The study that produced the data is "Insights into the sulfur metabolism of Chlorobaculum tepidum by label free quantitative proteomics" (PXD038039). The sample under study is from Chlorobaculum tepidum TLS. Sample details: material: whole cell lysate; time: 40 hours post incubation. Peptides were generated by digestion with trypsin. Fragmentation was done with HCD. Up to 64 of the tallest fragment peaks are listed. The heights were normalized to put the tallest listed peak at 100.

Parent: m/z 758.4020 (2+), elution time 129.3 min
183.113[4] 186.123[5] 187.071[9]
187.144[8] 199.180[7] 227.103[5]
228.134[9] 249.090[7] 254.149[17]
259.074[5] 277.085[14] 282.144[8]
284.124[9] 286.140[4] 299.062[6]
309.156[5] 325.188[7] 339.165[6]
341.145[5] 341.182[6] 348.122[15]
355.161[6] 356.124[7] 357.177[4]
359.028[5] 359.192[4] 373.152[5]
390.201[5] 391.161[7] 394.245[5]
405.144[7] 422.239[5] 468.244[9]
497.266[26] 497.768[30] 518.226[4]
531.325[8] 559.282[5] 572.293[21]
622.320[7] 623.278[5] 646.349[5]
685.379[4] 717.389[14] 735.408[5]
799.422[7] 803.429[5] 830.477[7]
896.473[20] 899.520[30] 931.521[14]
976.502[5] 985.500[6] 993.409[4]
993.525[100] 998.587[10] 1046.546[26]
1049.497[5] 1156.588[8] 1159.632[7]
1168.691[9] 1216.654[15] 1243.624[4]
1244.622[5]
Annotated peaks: y4 531.325, y5 646.349, y6 717.389, y7 830.477, y8 931.521, y9 1046.546, y10 1159.632, y11 1216.654, b2 187.071, b4 357.177, b8 799.422, b3-H2O 282.144, b4-H2O 339.165, int GIG 228.134, int GLD 286.140
Sequences that fit: {"EGIGLDTLADEVRK": "very high, 99%"}
Chemical formula: C64H110N18O24; Matched intensity: 22%; Bond coverage: 9 of 13; Protein: Glutamate synthase [NADPH] large chain (gltB, Q8KFC6); Taxon: Chlorobaculum tepidum; Precursor neutral mass: 1514.789 Da; Specificity: one end was not made by the enzyme